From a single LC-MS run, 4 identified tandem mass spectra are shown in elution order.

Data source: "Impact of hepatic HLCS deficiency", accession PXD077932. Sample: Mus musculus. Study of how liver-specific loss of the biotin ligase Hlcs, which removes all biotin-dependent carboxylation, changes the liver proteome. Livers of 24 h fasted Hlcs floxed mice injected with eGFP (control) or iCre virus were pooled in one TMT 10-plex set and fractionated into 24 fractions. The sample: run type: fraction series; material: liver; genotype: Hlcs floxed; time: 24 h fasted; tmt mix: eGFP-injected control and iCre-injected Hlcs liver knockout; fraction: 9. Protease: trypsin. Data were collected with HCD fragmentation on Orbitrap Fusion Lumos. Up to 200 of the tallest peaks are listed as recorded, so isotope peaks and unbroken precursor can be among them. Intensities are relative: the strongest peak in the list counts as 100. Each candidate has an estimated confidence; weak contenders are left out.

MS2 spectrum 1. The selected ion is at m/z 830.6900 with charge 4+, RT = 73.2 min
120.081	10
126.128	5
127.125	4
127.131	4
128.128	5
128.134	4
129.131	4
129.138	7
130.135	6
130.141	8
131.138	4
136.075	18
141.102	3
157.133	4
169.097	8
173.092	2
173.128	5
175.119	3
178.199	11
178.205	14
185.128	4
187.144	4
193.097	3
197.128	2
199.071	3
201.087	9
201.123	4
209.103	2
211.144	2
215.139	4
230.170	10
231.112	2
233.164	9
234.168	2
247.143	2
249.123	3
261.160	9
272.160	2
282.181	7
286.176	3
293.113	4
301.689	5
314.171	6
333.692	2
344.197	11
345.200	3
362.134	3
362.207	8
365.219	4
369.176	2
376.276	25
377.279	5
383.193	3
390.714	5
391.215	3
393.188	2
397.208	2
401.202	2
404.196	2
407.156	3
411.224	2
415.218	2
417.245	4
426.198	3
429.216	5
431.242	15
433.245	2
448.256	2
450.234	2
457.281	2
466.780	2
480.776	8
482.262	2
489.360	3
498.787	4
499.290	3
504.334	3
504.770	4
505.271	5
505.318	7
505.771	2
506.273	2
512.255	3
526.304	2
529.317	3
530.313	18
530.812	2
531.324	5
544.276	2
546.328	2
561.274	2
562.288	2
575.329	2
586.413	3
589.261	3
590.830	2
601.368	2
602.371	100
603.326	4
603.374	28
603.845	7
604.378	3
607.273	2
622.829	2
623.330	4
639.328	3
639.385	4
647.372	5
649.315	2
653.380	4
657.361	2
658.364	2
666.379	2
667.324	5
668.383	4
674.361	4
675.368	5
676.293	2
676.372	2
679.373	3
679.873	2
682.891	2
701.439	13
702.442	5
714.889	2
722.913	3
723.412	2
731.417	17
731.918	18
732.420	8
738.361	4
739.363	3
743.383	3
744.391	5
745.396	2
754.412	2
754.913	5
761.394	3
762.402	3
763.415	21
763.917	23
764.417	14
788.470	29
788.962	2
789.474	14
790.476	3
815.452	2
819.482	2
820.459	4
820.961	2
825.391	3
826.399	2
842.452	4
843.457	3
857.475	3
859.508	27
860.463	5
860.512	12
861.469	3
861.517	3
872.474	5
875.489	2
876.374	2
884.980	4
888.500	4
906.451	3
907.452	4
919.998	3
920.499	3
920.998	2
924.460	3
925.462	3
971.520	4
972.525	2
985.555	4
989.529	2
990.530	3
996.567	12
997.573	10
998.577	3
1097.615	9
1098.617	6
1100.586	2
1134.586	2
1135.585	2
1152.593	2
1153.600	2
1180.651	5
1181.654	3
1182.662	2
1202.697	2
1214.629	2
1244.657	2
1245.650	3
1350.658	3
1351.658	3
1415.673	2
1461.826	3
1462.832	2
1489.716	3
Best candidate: LFTLAESLGGYESLAELPAIM[+15.9949]THASVPEK[+229.1629] (almost certain, 98%)
Mass error: +1.5 ppm; Backbone bonds with an ion: 20 of 28; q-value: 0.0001
Assigned peaks: y1+ 376.276, y2+ 505.318, y3+ 602.371, y3++ 301.689, y4+ 701.439, y5+ 788.470, y6+ 859.508, y7+ 996.567, y7++ 498.787, y8+ 1097.615, y9+ 1244.657, y9++ 622.829, y10++ 679.373, y11++ 714.889, y12++ 763.415, y15++ 919.998, b2+ 261.160, b3+ 362.207, b5+ 546.328, b6+ 675.368, b8+ 875.489, b10+ 989.529, b11+ 1152.593, y9-CH4SO+ 1180.651, y9-CH4SO++ 590.830, y11-CH4SO++ 682.891, y12-CH4SO+ 1461.826, y12-CH4SO++ 731.417, y12-H2O++ 754.412, b3-H2O+ 344.197, b4-H2O+ 457.281, b6-H2O+ 657.361, b7-H2O+ 744.391, b8-H2O+ 857.475, b10-H2O+ 971.520, b11-H2O+ 1134.586, b13-H2O+ 1350.658, a2+ 233.164, a6+ 647.372, int PA-CO 141.102, int LA-CO 157.133, int PA 169.097, int AE-CO 173.092, int SL-CO 173.128, int LA 185.128, int TL-CO 187.144, int VP 197.128, int AE 201.087, int SL 201.123, int HA 209.103, int LP 211.144, int TL 215.139, int FT-H2O 231.112, int FT 249.123, int SLA 272.160, int LPA 282.181, int TLA 286.176, int YE 293.113, int LAE 314.171, int LAES 401.202, int GGYE 407.156, int AELP 411.224, int TLAE 415.218, int PAIM[+15.9949] 429.216, int FTLA 433.245, int PAIM[+15.9949]TH 667.324, Imm-F 120.081, Imm-Y 136.075, whole tag 230.170, reporter 126.128, reporter 127.125, reporter 127.131, reporter 128.128, reporter 128.134, reporter 129.131, reporter 129.138, reporter 130.135, reporter 130.141, reporter 131.138, a2+ 13C 234.168, b3-H2O+ 13C 345.200, y1+ 13C 377.279, y7++ 13C 499.290, y3+ 13C 603.374, y3+ 13C2 604.378, y9++ 13C 623.330, b6+ 13C 676.372, y10++ 13C 679.873, y4+ 13C 702.442, y12-CH4SO++ 13C 731.918, y12-CH4SO++ 13C2 732.420, b7-H2O+ 13C 745.396, y12++ 13C 763.917, y12++ 13C2 764.417, y5+ 13C 789.474, y5+ 13C2 790.476, y6+ 13C 860.512, y6+ 13C2 861.517, y15++ 13C 920.499, y15++ 13C2 920.998, b10-H2O+ 13C 972.525, y7+ 13C 997.573, y7+ 13C2 998.577, y8+ 13C 1098.617, b11-H2O+ 13C 1135.585, b11+ 13C 1153.600, y9-CH4SO+ 13C 1181.654, y9-CH4SO+ 13C2 1182.662, y9+ 13C 1245.650, b13-H2O+ 13C 1351.658, y12-CH4SO+ 13C 1462.832

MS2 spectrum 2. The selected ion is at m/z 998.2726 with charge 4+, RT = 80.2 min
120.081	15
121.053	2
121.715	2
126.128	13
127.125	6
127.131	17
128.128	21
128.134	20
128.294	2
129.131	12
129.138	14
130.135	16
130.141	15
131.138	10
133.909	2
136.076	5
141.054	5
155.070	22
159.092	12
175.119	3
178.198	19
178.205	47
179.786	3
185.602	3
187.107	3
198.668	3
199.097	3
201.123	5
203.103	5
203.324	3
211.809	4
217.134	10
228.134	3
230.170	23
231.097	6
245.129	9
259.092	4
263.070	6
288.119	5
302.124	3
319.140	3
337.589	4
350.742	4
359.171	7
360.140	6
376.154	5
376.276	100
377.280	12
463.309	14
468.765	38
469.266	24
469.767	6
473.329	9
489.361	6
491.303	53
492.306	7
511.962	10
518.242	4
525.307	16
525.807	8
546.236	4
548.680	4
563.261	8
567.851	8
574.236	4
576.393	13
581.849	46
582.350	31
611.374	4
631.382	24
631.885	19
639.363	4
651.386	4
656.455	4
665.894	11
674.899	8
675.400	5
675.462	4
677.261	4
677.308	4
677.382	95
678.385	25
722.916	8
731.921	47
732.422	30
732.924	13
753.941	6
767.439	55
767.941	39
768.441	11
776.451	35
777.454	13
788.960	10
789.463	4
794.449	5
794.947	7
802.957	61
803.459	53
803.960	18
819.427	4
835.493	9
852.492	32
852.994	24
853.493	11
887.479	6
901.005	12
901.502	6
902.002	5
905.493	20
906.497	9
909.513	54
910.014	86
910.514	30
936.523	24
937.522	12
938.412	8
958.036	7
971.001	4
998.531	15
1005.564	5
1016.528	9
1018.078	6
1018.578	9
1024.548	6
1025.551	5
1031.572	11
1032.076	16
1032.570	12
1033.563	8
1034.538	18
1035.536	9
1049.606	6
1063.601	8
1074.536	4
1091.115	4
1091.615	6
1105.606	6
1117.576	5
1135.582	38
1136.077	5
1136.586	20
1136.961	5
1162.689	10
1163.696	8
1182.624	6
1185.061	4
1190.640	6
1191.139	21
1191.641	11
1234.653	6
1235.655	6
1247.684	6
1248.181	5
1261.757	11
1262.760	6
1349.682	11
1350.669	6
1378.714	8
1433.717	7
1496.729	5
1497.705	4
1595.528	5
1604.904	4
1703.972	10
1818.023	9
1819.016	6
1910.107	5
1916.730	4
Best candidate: [+229.1629]-RHQGIDILVSNAAVNPFFGNLM[+15.9949]DVTEEVWDK[+229.1629] isolated at M+1 (highly likely, 90%); or [+229.1629]-RHQGIDILVSNAAVNPFFGN[+0.9840]LM[+15.9949]DVTEEVWDK[+229.1629] (less likely, 10%)
Backbone bonds with an ion: 23 of 30; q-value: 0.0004
Assigned peaks under the best match: y1+ 376.276, y2+ 491.303, y3+ 677.382, y4+ 776.451, y5+ 905.493, y6+ 1034.538, y7+ 1135.582, y8+ 1234.653, y9+ 1349.682, b3+ 651.386, b6+ 936.523, b6++ 468.765, b7+ 1049.606, b7++ 525.307, b8+ 1162.689, b8++ 581.849, b9+ 1261.757, b9++ 631.382, b10++ 674.899, b11++ 731.921, b12++ 767.439, b12+++ 511.962, b13+ 1604.904, b13++ 802.957, b14+ 1703.972, b14++ 852.492, b15+ 1818.023, b15++ 909.513, b16++ 958.036, b17++ 1031.572, b20++ 1190.640, y5-H2O+ 887.479, y6-H2O+ 1016.528, y7-H2O+ 1117.576, b10-H2O++ 665.894, b11-H2O++ 722.916, b13-NH3++ 794.449, b15-NH3++ 901.005, int VS 187.107, int VT 201.123, int TE-CO 203.103, int PF-CO 217.134, int NL 228.134, int TE 231.097, int PF 245.129, int EE 259.092, int M[+15.9949]D 263.070, int FGN 319.140, int NPF 359.171, int TEE 360.140, int LM[+15.9949]D 376.154, int PFFGN 563.261, Imm-F 120.081, Imm-W 159.092, whole tag 230.170, reporter 126.128, reporter 127.125, reporter 127.131, reporter 128.128, reporter 128.134, reporter 129.131, reporter 129.138, reporter 130.135, reporter 130.141, reporter 131.138, y1+ 13C 377.280, b6++ 13C 469.266, b6++ 13C2 469.767, y2+ 13C 492.306, b7++ 13C 525.807, b8++ 13C 582.350, b9++ 13C 631.885, b10++ 13C 675.400, y3+ 13C 678.385, b11++ 13C 732.422, b11++ 13C2 732.924, b12++ 13C 767.941, b12++ 13C2 768.441, y4+ 13C 777.454, b13-NH3++ 13C 794.947, b13++ 13C 803.459, b13++ 13C2 803.960, b14++ 13C 852.994, b14++ 13C2 853.493, b15-NH3++ 13C 901.502, b15-NH3++ 13C2 902.002, y5+ 13C 906.497, b15++ 13C 910.014, b15++ 13C2 910.514, b6+ 13C 937.522, b17++ 13C 1032.076, b17++ 13C2 1032.570, y6+ 13C 1035.536, y7+ 13C 1136.586, b8+ 13C 1163.696, b20++ 13C 1191.139, b20++ 13C2 1191.641, y8+ 13C 1235.655, b9+ 13C 1262.760, b15+ 13C 1819.016

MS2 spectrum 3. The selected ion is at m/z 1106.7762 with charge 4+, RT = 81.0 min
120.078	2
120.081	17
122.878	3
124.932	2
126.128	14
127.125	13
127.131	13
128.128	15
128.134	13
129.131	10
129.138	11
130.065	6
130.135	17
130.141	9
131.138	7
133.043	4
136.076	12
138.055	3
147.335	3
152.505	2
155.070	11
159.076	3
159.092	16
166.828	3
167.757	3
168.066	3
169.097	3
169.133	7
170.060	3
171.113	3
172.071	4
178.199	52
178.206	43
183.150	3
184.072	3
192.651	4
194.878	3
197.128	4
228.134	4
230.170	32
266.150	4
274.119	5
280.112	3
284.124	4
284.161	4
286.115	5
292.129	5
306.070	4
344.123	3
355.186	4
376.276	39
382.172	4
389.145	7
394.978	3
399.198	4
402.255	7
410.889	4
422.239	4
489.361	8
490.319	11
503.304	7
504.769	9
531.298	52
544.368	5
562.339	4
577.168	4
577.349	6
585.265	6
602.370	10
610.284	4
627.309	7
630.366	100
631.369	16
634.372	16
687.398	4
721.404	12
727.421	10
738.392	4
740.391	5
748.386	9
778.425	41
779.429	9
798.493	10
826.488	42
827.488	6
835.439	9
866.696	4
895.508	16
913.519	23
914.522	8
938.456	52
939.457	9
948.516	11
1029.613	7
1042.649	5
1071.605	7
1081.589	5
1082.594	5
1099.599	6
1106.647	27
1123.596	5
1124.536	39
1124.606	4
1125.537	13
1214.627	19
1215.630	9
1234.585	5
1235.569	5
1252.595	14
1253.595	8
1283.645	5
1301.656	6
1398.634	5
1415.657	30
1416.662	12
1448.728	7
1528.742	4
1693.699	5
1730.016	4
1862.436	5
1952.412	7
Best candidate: [+229.1629]-ATEVPVSWDSFNNGDC[+57.0215]FILDLGNNIYQWC[+57.0215]GSGSNK[+229.1629] isolated at M+1 (highly likely, 90%); or [+229.1629]-ATEVPVSWDSFNN[+0.9840]GDC[+57.0215]FILDLGNNIYQWC[+57.0215]GSGSNK[+229.1629] (less likely, 5%)
Backbone bonds with an ion: 21 of 34; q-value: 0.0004
Assigned peaks under the best match: y1+ 376.276, y2+ 490.319, y3+ 577.349, y4+ 634.372, y5+ 721.404, y6+ 778.425, y7+ 938.456, y8+ 1124.536, y9+ 1252.595, y10+ 1415.657, y11+ 1528.742, b2+ 402.255, b3+ 531.298, b4+ 630.366, b5+ 727.421, b6+ 826.488, b7+ 913.519, b8+ 1099.599, b9+ 1214.627, b10+ 1301.656, b11+ 1448.728, y9-H2O+ 1234.585, y9-NH3+ 1235.569, y10-NH3+ 1398.634, b7-H2O+ 895.508, b8-H2O+ 1081.589, b10-H2O+ 1283.645, a3+ 503.304, a4+ 602.370, a6+ 798.493, a8+ 1071.605, int VP-CO 169.133, int LG 171.113, int NG 172.071, int VP 197.128, int NI 228.134, int PVS-H2O 266.150, int SW 274.119, int PVS 284.161, int NNG 286.115, int YQ 292.129, int SWD 389.145, int LGNN 399.198, int PVSWD 585.265, Imm-F 120.081, Imm-C(cam) 133.043, Imm-Y 136.076, Imm-W 159.092, whole tag 230.170, reporter 126.128, reporter 127.125, reporter 127.131, reporter 128.128, reporter 128.134, reporter 129.131, reporter 129.138, reporter 130.135, reporter 130.141, reporter 131.138, b4+ 13C 631.369, y6+ 13C 779.429, b6+ 13C 827.488, b7+ 13C 914.522, y7+ 13C 939.457, b8-H2O+ 13C 1082.594, y8+ 13C 1125.537, b9+ 13C 1215.630, y9+ 13C 1253.595, y10+ 13C 1416.662

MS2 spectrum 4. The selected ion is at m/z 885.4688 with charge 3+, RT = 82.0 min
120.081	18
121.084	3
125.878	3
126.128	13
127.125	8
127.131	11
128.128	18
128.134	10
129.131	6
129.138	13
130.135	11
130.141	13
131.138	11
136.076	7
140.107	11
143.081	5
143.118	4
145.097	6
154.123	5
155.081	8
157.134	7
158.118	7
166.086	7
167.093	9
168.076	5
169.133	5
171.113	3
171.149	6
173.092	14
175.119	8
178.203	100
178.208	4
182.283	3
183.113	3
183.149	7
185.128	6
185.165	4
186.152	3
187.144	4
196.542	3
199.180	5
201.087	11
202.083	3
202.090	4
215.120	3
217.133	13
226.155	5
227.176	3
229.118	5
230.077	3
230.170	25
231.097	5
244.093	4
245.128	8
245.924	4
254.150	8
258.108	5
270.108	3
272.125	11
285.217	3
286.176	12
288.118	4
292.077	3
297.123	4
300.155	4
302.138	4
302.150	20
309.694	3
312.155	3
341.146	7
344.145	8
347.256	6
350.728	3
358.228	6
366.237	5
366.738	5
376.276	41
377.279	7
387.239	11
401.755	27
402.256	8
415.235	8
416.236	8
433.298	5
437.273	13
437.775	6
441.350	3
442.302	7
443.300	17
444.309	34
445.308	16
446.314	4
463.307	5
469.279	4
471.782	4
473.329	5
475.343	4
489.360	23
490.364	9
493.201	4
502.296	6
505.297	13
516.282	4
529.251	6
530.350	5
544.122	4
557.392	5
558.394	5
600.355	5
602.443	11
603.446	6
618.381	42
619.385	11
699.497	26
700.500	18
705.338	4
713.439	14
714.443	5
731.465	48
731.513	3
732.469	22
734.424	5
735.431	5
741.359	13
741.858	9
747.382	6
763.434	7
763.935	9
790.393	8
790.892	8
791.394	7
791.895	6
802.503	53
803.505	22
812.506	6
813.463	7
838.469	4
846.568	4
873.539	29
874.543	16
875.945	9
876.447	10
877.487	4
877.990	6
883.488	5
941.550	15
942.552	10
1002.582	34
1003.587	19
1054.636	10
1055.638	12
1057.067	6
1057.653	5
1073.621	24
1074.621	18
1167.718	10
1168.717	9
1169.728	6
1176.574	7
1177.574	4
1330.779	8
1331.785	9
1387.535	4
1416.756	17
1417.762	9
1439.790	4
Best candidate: [+229.1629]-QFLLAAEAIDDIPFGITSNSGVF (highly likely, 90%)
Mass error: +0.1 ppm; Backbone bonds with an ion: 10 of 22; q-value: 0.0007
Assigned peaks: y1+ 166.086, b1+ 358.228, b2+ 505.297, b3+ 618.381, b4+ 731.465, b5+ 802.503, b6+ 873.539, b7+ 1002.582, b8+ 1073.621, b11+ 1416.756, int AAE 272.125, int AID 300.155, int PFG 302.150, int IDD 344.145, int IPFG 415.235, int PFGIT 516.282, Imm-F 120.081, whole tag 230.170, reporter 126.128, reporter 127.125, reporter 127.131, reporter 128.128, reporter 128.134, reporter 129.131, reporter 129.138, reporter 130.135, reporter 130.141, reporter 131.138, Imm-F 13C 121.084, b3+ 13C 619.385, b4+ 13C 732.469, b5+ 13C 803.505, b6+ 13C 874.543, b7+ 13C 1003.587, b8+ 13C 1074.621, b11+ 13C 1417.762